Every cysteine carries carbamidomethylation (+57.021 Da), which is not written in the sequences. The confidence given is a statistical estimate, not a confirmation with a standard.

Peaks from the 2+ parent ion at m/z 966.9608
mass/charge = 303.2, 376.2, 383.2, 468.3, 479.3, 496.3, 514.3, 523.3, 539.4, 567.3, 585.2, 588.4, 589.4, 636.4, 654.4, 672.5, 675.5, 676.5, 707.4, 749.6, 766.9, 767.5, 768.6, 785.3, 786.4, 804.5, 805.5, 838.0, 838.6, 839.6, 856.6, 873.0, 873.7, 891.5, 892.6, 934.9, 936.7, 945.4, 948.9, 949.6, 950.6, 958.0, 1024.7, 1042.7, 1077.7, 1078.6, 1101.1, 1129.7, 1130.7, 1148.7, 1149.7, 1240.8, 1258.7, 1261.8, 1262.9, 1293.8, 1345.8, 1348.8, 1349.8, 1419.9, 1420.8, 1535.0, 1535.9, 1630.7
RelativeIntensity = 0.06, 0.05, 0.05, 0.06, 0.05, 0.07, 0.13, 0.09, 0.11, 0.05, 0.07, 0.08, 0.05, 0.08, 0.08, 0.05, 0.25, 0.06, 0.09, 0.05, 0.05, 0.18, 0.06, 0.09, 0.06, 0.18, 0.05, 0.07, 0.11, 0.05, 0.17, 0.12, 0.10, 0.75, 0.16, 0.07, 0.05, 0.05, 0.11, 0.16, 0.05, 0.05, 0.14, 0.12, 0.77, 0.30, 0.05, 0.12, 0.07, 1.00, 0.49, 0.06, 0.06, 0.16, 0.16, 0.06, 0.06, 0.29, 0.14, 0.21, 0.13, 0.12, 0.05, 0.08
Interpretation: MGPLDASIAWSESGLDGAR, almost certain, 99%
PTMs: none | Explained intensity: 80% | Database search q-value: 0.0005 | From protein: Leucine--tRNA ligase (leuS, P36430) | Residues: 606-624 | Neutral mass: 1931.907 Da | Residues whose order the peaks leave open: M1-G2, P3-L4, G14-D16, G17-R19
Labelled peaks: 303.2: y3, 496.3: b5-18, 514.3: b5, 539.4: y10(2+), 567.3: b6-18, 588.4: y6, 654.4: b7-18, 672.5: b7, 675.5: y7, 676.5: y7 isotope, 767.5: b8-18, 768.6: b8-18 isotope, 804.5: y8, 805.5: y8 isotope, 838.6: b9-18, 839.6: b9-18 isotope, 856.6: b9, 873.0: y17(2+), 891.5: y9, 892.6: y9 isotope, 958.0: precursor-18(2+), 1024.7: b10-18, 1042.7: b10, 1077.7: y10, 1078.6: y10 isotope, 1129.7: b11, 1148.7: y11, 1149.7: y11 isotope, 1240.8: b12-18, 1258.7: b12, 1261.8: y12, 1262.9: y12 isotope, 1345.8: b13, 1348.8: y13, 1349.8: y13 isotope, 1419.9: y14, 1420.8: y14 isotope, 1535.0: y15, 1535.9: y15 isotope

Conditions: The sample was obtained from Bacillus subtilis subsp. subtilis str. 168. Sample conditions: strain: 168 trp+; material: cells; extract: trypsin digest; method: LTQ Orbitrap Elite, CID. Enzyme used for proteolysis: trypsin. Fragmentation = CID. MS2 resolution: low (0.5 m/z tolerance).